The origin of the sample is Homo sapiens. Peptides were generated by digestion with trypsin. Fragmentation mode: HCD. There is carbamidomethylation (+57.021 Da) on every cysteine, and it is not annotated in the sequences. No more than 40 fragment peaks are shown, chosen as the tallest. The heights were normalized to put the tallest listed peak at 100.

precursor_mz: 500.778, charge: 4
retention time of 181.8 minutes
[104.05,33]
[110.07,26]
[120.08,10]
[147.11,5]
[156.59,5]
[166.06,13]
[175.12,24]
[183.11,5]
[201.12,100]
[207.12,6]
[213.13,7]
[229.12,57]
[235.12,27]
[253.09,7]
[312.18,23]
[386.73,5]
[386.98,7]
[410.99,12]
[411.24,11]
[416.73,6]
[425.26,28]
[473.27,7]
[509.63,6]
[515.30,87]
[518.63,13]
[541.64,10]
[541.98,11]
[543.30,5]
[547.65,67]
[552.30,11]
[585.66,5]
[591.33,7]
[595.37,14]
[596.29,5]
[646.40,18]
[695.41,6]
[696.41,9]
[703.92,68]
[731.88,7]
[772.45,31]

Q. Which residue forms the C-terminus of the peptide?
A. Arginine, written R.

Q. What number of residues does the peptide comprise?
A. A total of 18 residues.

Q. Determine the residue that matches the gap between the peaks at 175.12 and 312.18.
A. The gap is 137.06, which matches histidine (H), residue mass 137.06.

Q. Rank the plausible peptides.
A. DLMPHDLARAALTGLLHR (confidence 99%)

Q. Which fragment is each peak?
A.
ion	m/z
M immonium	104.05
H immonium	110.07
y2 2+	156.59
y1	175.12
a2	201.12
internal PH-CO	207.12
y3 2+	213.13
b2	229.12
internal PH	235.12
internal HD	253.09
y2	312.18
y15 4+	410.99
y15 4+ isotope	411.24
y3	425.26
y14 3+	515.30
y15 3+	547.65
y16 3+	591.33
y5	595.37
y12 2+	646.40
y13-NH3 2+	695.41
y6	696.41
y13 2+	703.92
b14 2+	731.88
y14 2+	772.45